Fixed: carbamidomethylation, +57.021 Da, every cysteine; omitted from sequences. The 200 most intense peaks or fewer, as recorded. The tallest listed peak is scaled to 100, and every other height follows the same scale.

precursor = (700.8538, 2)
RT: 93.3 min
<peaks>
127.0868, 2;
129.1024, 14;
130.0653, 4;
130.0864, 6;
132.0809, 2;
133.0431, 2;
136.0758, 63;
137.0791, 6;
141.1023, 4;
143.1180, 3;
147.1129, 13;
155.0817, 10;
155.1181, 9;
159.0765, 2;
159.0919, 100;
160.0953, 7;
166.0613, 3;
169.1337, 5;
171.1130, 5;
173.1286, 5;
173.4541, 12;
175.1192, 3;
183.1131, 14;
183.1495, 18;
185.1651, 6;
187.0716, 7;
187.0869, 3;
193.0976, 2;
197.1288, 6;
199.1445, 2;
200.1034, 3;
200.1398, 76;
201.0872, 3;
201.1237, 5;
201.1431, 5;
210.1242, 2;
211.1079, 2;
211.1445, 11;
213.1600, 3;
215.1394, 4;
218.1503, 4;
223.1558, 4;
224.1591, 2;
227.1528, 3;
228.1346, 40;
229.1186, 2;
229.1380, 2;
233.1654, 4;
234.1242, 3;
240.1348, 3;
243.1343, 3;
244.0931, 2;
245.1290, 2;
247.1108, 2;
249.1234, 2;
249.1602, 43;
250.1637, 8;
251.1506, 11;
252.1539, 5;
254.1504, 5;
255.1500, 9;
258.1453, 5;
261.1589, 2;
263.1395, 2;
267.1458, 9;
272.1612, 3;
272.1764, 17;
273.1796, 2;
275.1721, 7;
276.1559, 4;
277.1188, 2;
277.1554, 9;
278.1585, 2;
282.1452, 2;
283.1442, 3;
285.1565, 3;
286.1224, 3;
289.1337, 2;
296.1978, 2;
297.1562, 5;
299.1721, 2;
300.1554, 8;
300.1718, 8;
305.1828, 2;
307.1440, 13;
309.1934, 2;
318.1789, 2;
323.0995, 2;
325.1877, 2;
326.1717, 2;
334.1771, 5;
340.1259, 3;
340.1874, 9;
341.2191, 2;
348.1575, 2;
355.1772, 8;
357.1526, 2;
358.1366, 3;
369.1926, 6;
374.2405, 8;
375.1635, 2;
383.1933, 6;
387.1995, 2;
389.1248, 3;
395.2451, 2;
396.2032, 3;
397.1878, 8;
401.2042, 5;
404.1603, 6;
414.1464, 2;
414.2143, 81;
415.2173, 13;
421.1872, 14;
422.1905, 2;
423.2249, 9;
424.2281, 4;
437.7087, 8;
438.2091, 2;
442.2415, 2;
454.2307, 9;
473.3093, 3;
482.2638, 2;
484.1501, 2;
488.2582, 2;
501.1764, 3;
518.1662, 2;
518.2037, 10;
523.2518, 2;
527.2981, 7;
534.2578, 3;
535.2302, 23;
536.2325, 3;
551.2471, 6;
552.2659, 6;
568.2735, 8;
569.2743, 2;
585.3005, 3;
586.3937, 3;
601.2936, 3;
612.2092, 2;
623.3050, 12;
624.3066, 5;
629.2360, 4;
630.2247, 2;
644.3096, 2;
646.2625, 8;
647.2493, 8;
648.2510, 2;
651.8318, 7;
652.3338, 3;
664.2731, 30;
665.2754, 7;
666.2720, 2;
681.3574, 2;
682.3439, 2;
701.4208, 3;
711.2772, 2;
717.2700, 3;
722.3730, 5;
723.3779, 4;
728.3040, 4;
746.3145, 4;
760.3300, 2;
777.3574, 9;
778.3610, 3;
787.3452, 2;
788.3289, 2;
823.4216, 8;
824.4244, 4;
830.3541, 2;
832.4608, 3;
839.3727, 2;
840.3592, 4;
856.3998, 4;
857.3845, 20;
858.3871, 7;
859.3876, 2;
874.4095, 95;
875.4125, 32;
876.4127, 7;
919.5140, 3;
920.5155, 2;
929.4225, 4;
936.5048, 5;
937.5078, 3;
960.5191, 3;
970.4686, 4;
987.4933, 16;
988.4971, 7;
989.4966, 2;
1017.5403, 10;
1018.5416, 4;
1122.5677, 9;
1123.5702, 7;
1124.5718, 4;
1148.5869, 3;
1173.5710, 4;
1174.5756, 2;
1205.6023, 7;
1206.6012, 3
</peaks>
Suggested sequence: NLWLPIENNCK
Certainty: near certain
Calculated mass: 1399.6918 Da
Explained intensity: 56%
Bonds covered: 9 of 10
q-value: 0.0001
From protein: DUF4357 domain-containing protein (HMPREF0397_1328, D5RDP3)
Position in protein: 237-247
Precursor neutral mass: 1399.693 Da
Order taken from the database: N1-L2
Marked peaks: 129.10 is y1-H2O, 130.09 is y1-NH3, 133.04 is imm C(cam), 147.11 is y1, 159.09 is imm W, 160.10 is imm W iso1, 183.15 is internal-LP-CO, 200.14 is a2, 201.14 is a2 iso1, 210.12 is b2-H2O, 211.11 is b2-NH3, 211.14 is internal-LP, 215.14 is internal-IE-CO, 228.13 is b2, 229.14 is b2 iso1, 243.13 is internal-IE, 244.09 is internal-EN, 272.18 is internal-LW-CO, 273.18 is internal-LW-CO iso1, 289.13 is y2-H2O, 300.17 is internal-LW, 307.14 is y2, 340.13 is internal-ENN-H2O, 340.19 is internal-PIE, 358.14 is internal-ENN, 389.12 is internal-NNC, 396.20 is b3-H2O, 397.19 is b3-NH3, 404.16 is y3-NH3, 414.21 is b3, 415.22 is b3 iso1, 421.19 is y3, 422.19 is y3 iso1, 437.71 is y7++, 438.21 is y7++ iso1, 454.23 is internal-PIEN, 518.17 is internal-ENNC, 518.20 is y4-NH3, 527.30 is b4, 535.23 is y4, 536.23 is y4 iso1, 568.27 is internal-PIENN, 569.27 is internal-PIENN iso1, 646.26 is y5-H2O, 647.25 is y5-NH3, 648.25 is y5-NH3 iso1, 664.27 is y5, 665.28 is y5 iso1, 728.30 is internal-PIENNC, 760.33 is y6-NH3, 777.36 is y6, 778.36 is y6 iso1, 856.40 is y7-H2O, 857.38 is y7-NH3, 858.39 is y7-NH3 iso1, 859.39 is y7-NH3 iso2, 874.41 is y7, 875.41 is y7 iso1, 876.41 is y7 iso2, 970.47 is y8-NH3, 987.49 is y8, 988.50 is y8 iso1, 989.50 is y8 iso2, 1173.57 is y9, 1174.58 is y9 iso1
Looks chimeric with: VPGMGGAMDLVVGAK, charge 2, m/z 701.36; its peaks: 197.13 is b2, 218.15 is y2, 254.15 is b3, 275.17 is y3, 374.24 is y4, 473.31 is y5, 586.39 is y6, 701.42 is y7, 832.46 is y8, 929.42 is b10, 960.52 is y10, 1017.54 is y11, 1148.59 is y12, 1205.60 is y13

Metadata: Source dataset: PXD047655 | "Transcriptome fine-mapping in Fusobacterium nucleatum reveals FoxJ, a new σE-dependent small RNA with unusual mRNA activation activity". Species of origin: Fusobacterium nucleatum subsp. nucleatum ATCC 23726. Sample details: strain: ATCC 23726; material: cells; genome: NZ_CP028109.1. The protease here was trypsin. Precursors were fragmented using HCD; instrument: Orbitrap Fusion.